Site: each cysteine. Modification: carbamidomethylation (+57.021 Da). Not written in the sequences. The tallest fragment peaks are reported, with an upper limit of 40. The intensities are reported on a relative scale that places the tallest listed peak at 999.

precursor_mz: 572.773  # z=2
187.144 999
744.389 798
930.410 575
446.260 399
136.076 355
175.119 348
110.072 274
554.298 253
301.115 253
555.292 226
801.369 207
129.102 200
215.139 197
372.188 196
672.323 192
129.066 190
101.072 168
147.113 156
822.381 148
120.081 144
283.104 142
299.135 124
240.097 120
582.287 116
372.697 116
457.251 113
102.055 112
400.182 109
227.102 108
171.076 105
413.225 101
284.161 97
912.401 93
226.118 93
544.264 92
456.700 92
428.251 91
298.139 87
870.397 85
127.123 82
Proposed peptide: TIEEQMTHR
Reliability: firm
Other possibilities: none close
PTMs: none
Share of listed intensity explained: 41%
Cleavages seen: 6 of 8
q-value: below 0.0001
Order not shown by the fragments: T1-I2, T7-H8
Explained peaks: 187.144: a2; 930.410: y7; 175.119: y1; 110.072: Imm-H; 801.369: y6; 215.139: b2; 672.323: y5; 101.072: Imm-Q; 102.055: Imm-E; 413.225: y3; 912.401: y7-H2O; 544.264: y4; 456.700: y7-H2O++

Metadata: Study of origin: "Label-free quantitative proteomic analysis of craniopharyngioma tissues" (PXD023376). The sample was obtained from Homo sapiens. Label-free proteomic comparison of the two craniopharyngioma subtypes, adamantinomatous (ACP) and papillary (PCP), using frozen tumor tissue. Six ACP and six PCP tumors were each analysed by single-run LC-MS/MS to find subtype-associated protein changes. Sample conditions: material: tumor tissue; clinical group: papillary craniopharyngioma. Proteins were proteolysed with trypsin. Mass spectrometer Q Exactive Plus, fragmentation HCD.